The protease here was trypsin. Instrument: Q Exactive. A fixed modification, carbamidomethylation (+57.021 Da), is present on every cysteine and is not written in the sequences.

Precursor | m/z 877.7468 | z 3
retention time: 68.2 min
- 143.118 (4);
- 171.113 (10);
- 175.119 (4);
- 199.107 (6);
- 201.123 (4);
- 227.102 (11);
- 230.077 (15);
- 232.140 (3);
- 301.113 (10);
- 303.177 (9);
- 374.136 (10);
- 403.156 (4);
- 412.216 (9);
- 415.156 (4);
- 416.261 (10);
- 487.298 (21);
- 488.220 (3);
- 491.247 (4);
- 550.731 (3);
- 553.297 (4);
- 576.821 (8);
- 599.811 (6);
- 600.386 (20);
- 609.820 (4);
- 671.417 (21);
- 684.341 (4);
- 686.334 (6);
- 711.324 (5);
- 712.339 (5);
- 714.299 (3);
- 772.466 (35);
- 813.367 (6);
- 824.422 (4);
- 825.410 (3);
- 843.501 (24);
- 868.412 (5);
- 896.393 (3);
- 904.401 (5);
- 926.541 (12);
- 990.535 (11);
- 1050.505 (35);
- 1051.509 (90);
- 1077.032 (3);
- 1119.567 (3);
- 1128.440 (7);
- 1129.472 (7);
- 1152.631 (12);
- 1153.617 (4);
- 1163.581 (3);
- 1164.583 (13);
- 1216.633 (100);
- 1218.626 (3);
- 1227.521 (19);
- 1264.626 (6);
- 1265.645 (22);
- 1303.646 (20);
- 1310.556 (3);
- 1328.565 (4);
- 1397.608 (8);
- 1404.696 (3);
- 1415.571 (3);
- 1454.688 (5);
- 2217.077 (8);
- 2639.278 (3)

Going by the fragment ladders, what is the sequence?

Given a precursor m/z of 877.7468 and a charge of 3+, the neutral mass equals 2630.219 Da.

y series, C-terminal residue first, counted from water plus a proton (19.018):
y1 175.119: +156.101 = R
y2 232.140: +57.021 = G
y3 303.177: +71.037 = A
y4 416.261: +113.084 = L/I
y5 487.298: +71.037 = A
y6 600.386: +113.088 = L/I
y7 671.417: +71.031 = A
y8 772.466: +101.049 = T
y9 843.501: +71.035 = A
y10 990.535: +147.034 = M(+15.99)
y11 1119.567: +129.032 = E
y12 1216.633: +97.066 = P
y14 1404.696: +188.063 = perhaps G + M, or S + T (order unknown)
y(n) 2217.077: +812.381 = residues left unassigned
Delta mass, final y ion to intact peptide (MH+): 414.15 = residues left unassigned

b-ion ladder, read starting at the N-terminus, from a single proton (1.007):
b2 230.077: +229.070 = perhaps D + N (order unknown)
b3 301.113: +71.036 = A
b4 415.156: +114.043 = N
b(n) 1128.440: +713.284 = residues left unassigned
b(n) 1227.521: +99.081 = V
b(n) 1328.565: +101.044 = T

b 1328.565 plus y 1216.633 differs from the neutral mass plus two protons by 87.04 = S

These steps get as far as [gap 229.070]AN[gap 713.284]VTSPEM[Oxidation]ATALALAGR, leaving the gaps open. Each L may be isoleucine.

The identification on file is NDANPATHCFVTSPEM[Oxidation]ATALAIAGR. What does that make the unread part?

Gap 229.070 -> ND (229.070)
Gap 713.284 -> PATHC[Carbamidomethyl]F (713.296)
The peptide's calculated mass is 2630.222 Da.

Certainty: 99%
Assignments: 175.119 -> y1, 199.107 -> int. PE-28, 201.123 -> int. VT, 227.102 -> int. PE, 230.077 -> b2, 232.140 -> y2, 301.113 -> b3, 303.177 -> y3, 374.136 -> int. PEM[Oxidation], 415.156 -> b4, 416.261 -> y4, 487.298 -> y5, 599.811 -> y12-18^2+, 600.386 -> y6, 671.417 -> y7, 714.299 -> int. PATHCF, 772.466 -> y8, 843.501 -> y9, 926.541 -> y10-64, 990.535 -> y10, 1051.509 -> y20-18^2+, 1119.567 -> y11, 1128.440 -> b10, 1152.631 -> y12-64, 1216.633 -> y12, 1227.521 -> b11, 1310.556 -> b12-18, 1328.565 -> b12, 1404.696 -> y14, 2217.077 -> y21